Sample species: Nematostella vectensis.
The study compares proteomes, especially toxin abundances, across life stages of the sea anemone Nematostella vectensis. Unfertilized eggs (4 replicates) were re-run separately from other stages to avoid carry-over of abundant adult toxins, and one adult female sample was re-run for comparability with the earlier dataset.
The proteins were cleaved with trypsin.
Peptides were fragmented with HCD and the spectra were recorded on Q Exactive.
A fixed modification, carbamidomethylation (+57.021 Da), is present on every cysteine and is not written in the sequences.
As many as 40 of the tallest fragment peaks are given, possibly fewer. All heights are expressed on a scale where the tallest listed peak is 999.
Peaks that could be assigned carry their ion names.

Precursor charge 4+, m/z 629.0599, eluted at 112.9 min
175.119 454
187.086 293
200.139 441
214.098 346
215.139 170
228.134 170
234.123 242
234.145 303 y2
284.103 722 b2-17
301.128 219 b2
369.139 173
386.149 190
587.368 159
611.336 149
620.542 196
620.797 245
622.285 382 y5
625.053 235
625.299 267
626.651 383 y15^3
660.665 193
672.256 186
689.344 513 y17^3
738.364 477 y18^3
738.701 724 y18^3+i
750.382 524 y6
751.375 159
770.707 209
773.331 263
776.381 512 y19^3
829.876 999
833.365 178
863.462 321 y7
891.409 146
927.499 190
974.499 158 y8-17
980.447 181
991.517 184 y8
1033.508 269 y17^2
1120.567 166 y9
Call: WNFSTPRDEFIEQLKEQMSK
Probability: 99%
Modifications: none
Elemental formula: C112H169N29O35S
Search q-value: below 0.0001
Source protein: TOG domain-containing protein (NEMVEDRAFT_v1g183698, A7RZB8)
Location: 1151-1170
Species: Nematostella vectensis
Observed mass: 2512.210 Da
Order taken from the database: S4-T5, P6-I11, E16-M18, S19-K20